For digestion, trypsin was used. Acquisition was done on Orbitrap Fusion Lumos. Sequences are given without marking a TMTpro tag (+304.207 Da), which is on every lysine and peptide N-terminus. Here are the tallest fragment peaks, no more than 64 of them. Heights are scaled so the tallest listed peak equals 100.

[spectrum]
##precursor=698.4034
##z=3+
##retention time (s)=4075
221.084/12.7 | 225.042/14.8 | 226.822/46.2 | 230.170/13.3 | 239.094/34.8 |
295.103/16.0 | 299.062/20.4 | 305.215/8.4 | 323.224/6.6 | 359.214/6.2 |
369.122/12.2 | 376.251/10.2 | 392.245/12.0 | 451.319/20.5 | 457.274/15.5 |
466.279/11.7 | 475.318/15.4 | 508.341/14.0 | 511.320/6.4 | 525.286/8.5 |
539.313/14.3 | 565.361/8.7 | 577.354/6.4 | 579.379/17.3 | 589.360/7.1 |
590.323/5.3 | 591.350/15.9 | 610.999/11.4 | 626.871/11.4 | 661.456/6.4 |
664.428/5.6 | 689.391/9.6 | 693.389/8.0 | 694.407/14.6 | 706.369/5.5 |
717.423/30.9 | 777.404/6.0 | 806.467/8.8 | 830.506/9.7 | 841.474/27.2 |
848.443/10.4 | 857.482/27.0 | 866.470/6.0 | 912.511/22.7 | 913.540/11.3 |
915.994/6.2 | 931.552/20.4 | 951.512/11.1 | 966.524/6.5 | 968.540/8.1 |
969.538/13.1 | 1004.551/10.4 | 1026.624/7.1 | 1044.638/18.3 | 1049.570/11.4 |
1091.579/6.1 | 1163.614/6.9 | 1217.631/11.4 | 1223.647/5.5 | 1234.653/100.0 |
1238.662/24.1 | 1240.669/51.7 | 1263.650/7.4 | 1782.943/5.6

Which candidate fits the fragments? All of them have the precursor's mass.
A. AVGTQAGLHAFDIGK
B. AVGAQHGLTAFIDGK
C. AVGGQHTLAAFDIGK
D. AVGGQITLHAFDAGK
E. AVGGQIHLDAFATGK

Answer: D
Counting the matched b and y ions gives 4 for A, 4 for B, 6 for C, 17 for D and 7 for E.

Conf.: high
Marked peaks: intact tag = 305.215, b1 = 376.251, y1 = 451.319, b2 = 475.318, y2 = 508.341, y7++ = 525.286, y3 = 579.379, b4 = 589.360, b9++ = 591.350, b10++ = 626.871, y4 = 694.407, b5 = 717.423, b6 = 830.506, y5 = 841.474, y6 = 912.511, b7-H2O = 913.540, b7 = 931.552, b8-H2O = 1026.624, b8 = 1044.638, y7 = 1049.570